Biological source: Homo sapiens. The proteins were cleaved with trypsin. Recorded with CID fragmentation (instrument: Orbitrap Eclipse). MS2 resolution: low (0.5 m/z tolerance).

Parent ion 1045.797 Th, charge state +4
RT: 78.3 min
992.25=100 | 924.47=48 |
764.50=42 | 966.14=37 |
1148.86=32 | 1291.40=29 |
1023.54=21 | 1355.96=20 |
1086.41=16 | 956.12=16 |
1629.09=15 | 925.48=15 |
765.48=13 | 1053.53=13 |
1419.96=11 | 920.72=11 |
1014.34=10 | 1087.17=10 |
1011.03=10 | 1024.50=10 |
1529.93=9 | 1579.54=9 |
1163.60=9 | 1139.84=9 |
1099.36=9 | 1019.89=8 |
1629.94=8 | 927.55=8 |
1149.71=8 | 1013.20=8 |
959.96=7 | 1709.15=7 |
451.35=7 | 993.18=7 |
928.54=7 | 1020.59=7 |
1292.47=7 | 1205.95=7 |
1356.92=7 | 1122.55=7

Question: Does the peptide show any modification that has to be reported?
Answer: The answer is yes: a TMTpro tag on the N-terminus, a TMTpro tag on K11, carbamidomethylation on C26 and a TMTpro tag on K30.

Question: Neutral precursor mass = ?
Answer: 4179.159 Da, i.e. (m/z − 1.00728) × 4.

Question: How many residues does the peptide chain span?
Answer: It has 30 residues.

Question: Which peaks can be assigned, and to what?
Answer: 451.35 [y1], 764.50 [y4], 924.47 [y5], 1023.54 [y6], 1122.55 [y7], 992.25 [y15 2+], 920.72 [b11 2+], 956.12 [b12 2+], 1013.20 [b13 2+], 1099.36 [b15 2+], 1148.86 [b16 2+], 1205.95 [b17 2+], 1291.40 [b19 2+], 1355.96 [b20 2+], 1419.96 [b21 2+], 1529.93 [b23 2+], 1579.54 [b24 2+], 1709.15 [b26 2+], 1139.84 [b16-H2O 2+], 1629.09 [b25 2+ or y25-H2O 2+], 765.48 [y4 13C], 925.48 [y5 13C], 1024.50 [y6 13C]

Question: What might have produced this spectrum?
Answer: (+304.21)-EPLYVGVDDDK(+304.21)ANATVDGLEQGYVVC(+57.02)PSEK(+304.21)
Est. probability: 0.99

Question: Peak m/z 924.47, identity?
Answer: Assignment for m/z 924.47: y5, i.e. the last 5 residues (CPSEK), charge 1+.

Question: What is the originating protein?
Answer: ATP-dependent RNA helicase DDX18 (DDX18, Q9NVP1), residues 382 to 411.

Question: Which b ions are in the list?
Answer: b11, b12, b13, b15, b16, b17, b19, b20, b21, b23, b24 and b26.

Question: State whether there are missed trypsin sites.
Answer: Missed cleavage count: 1; located after K11.